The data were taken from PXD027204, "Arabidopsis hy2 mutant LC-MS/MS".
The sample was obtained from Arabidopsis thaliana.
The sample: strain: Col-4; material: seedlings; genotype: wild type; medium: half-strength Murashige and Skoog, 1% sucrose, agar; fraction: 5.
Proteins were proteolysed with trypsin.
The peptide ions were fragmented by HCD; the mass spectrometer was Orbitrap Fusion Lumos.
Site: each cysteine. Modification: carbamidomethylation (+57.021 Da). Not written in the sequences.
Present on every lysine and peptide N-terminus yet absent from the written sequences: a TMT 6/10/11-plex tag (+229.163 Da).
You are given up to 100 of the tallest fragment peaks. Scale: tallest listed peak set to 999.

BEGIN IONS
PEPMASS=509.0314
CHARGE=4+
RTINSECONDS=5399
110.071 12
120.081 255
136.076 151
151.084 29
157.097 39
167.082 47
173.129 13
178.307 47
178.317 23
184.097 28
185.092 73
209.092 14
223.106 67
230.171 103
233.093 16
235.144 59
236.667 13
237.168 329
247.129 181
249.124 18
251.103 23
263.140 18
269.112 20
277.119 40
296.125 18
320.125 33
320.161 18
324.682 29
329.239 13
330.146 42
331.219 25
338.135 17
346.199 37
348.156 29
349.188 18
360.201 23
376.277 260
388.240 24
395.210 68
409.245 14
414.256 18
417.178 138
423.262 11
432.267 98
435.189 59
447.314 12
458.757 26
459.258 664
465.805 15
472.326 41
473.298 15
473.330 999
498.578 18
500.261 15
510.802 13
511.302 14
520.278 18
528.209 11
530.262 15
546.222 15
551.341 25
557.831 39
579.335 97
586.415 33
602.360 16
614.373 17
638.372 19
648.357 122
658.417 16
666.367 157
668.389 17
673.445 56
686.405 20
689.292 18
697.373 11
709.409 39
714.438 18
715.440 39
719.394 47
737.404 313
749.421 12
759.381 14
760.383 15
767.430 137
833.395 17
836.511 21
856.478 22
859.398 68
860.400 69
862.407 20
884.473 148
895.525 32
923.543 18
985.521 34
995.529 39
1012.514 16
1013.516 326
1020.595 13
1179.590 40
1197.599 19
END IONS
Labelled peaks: {"376.277": "y1 +K", "473.330": "y2 +P", "237.168": "y2^2", "586.415": "y3 +L", "673.445": "y4 +S", "836.511": "y5 +Y", "923.543": "y6 +S", "1020.595": "y7 +P", "510.802": "y7^2", "331.219": "b1 +T", "432.267": "b2 +T", "579.335": "b3 +F", "666.367": "b4 +S", "737.404": "b5 +A", "884.473": "b6 +F", "1013.516": "b7 +E", "1197.599": "b9 +PS", "414.256": "b2-H2O", "648.357": "b4-H2O", "719.394": "b5-H2O", "1179.590": "b9-H2O", "551.341": "a3", "638.372": "a4", "709.409": "a5", "856.478": "a6", "985.521": "a7", "157.097": "PS-CO internal", "167.082": "PS-H2O internal", "185.092": "PS internal", "223.106": "SY-CO internal", "233.093": "SY-H2O internal", "249.124": "TF internal", "251.103": "SY internal", "277.119": "FE internal", "320.125": "SYS-H2O internal", "330.146": "AFE-H2O internal", "338.135": "SYS internal", "348.156": "AFE internal", "435.189": "SAFE internal", "120.081": "immonium F", "136.076": "immonium Y", "230.171": "tag ion", "511.302": "y7^2 M+1"}
Proposed sequence: TTFSAFEPSYSLPK - 99%
Formula: C90[13C]8H147N17[15N]2O27 | Monoisotopic mass: 2032.0923 Da | Precursor mass error: +2.1 ppm | Backbone bonds with an ion: 13 of 13 | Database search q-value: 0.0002 | Order not fixed by the main ion series: none